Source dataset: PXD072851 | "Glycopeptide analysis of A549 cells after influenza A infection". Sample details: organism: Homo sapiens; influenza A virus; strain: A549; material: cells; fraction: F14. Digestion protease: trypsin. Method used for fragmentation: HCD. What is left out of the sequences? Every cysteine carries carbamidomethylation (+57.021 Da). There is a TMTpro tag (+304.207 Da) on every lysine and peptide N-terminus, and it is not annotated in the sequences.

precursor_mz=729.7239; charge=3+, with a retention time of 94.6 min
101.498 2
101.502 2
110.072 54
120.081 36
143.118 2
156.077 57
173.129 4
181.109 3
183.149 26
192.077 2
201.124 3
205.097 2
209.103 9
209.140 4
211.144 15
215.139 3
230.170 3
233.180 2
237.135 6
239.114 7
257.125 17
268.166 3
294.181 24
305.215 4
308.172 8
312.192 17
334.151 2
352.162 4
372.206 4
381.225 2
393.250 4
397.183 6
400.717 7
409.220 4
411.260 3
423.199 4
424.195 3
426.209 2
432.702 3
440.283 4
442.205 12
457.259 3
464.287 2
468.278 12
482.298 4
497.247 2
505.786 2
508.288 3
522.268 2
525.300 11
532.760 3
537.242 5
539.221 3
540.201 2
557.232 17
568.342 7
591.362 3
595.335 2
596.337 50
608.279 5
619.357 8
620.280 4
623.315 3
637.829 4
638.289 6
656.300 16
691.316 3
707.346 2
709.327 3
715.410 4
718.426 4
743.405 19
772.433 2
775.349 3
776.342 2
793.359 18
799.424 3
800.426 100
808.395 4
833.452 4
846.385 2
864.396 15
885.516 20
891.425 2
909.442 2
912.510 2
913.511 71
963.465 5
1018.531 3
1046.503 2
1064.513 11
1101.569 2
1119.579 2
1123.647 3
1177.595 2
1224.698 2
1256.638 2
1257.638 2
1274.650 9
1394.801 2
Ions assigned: 156.077 y1 +H, 257.125 y2 +T, 442.205 y4 +GQ, 557.232 y5 +D, 656.300 y6 +V, 793.359 y7 +H, 397.183 y7^2+, 864.396 y8 +A, 432.702 y8^2+, 963.465 y9 +V, 1064.513 y10 +T, 532.760 y10^2+, 1177.595 y11 +I, 1274.650 y12 +P, 637.829 y12^2+, 468.278 b1 +Y, 525.300 b2 +G, 596.337 b3 +A, 743.405 b4 +F, 800.426 b5 +G, 913.511 b6 +L, 1123.647 b8 +PI, 1224.698 b9 +T, 1394.801 b11 +VA, 239.114 y2-H2O, 424.195 y4-H2O, 539.221 y5-H2O, 540.201 y5-NH3, 638.289 y6-H2O, 775.349 y7-H2O, 846.385 y8-H2O, 1046.503 y10-H2O, 1256.638 y12-H2O, 440.283 a1, 568.342 a3, 715.410 a4, 772.433 a5, 885.516 a6, 173.129 int. TV-CO, 181.109 int. AH-CO, 183.149 int. LP-CO, 201.124 int. TV, 205.097 int. FG, 209.103 int. AH, 209.140 int. HV-CO, 211.144 int. LP, 215.139 int. IT, 237.135 int. HV, 268.166 int. GLP, 294.181 int. PIT-H2O, 308.172 int. VAH, 312.192 int. PIT, 352.162 int. HVD, 409.220 int. TVAH, 411.260 int. PITV, 423.199 int. AHVD, 482.298 int. PITVA, 619.357 int. PITVAH, 110.072 Imm-H, 120.081 Imm-F, 305.215 tag ion, 1257.638 y12-H2O 13C
Possible sequences:
* YGAFGLPITVAHVDGQTH [0.99]
Modified residues: only the fixed ones | Molecular formula: C94[13C]7H152N24[15N]2O28 | Calculated monoisotopic mass: 2186.1445 Da | Mass error: +2.5 ppm | Protein match: Glutathione S-transferase kappa 1 (GSTK1, Q9Y2Q3) | Residues: 178-195 | Neutral mass: 2186.150 Da | Peptide ends: one end was not made by the enzyme | Order not shown by the fragments: G15-Q16